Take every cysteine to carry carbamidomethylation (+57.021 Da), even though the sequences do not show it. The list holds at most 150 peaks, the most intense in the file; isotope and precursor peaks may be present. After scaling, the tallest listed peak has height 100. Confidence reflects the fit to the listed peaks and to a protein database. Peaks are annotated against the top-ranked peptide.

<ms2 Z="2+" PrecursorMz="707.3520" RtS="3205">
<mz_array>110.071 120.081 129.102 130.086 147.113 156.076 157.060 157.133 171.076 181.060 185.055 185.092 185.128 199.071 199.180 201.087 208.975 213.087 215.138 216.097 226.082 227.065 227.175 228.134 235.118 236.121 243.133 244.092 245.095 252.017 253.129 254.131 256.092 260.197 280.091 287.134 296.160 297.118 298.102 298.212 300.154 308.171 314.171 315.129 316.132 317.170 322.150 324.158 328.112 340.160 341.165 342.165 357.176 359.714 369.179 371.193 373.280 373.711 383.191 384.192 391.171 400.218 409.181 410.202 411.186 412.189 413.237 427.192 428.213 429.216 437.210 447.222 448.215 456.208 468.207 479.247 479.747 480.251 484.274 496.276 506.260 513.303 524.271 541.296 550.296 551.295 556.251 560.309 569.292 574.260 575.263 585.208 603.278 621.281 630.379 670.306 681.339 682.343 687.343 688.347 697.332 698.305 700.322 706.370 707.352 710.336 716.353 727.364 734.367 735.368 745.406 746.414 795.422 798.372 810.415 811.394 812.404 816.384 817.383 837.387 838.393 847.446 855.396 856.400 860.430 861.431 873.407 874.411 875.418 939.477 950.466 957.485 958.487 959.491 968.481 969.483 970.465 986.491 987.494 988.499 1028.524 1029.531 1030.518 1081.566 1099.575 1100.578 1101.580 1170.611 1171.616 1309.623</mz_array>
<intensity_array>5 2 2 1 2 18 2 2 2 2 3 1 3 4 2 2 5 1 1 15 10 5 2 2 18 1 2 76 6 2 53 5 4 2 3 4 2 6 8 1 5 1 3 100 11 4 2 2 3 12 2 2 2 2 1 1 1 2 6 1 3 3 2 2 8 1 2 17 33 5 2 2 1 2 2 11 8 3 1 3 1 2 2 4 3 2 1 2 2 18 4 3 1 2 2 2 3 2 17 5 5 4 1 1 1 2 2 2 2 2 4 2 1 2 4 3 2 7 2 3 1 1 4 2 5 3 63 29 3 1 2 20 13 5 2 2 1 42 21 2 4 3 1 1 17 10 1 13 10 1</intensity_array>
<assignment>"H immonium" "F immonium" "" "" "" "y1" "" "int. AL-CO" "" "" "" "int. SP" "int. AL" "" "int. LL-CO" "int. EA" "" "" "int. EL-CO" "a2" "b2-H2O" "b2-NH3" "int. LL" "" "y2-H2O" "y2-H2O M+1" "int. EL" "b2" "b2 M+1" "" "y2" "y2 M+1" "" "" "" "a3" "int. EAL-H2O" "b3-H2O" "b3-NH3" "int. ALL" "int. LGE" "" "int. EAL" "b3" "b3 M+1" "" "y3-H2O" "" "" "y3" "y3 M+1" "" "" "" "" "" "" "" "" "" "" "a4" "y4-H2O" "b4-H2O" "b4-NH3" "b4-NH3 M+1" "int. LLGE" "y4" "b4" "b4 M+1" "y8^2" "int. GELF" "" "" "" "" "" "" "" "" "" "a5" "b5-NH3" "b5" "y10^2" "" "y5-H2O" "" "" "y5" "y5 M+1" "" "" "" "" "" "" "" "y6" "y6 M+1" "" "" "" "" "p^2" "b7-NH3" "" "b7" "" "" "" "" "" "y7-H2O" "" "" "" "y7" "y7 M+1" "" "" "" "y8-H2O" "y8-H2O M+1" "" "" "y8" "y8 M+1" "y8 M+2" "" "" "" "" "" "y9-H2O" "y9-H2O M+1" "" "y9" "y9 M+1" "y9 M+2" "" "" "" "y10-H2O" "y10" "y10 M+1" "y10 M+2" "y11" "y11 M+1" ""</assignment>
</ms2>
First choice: NEALLGELFSSPH (0.99)
Chemical formula: C63H96N16O21 | Error: -2.9 ppm | Bonds covered: 11 of 12 | Protein: HAUS augmin-like complex subunit 7 (HAUS7, Q99871) | Location: 161-173 | Observed mass: 1412.689 Da | Order not fixed by the main ion series: N1-E2

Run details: Species: Homo sapiens. Fragmented by HCD.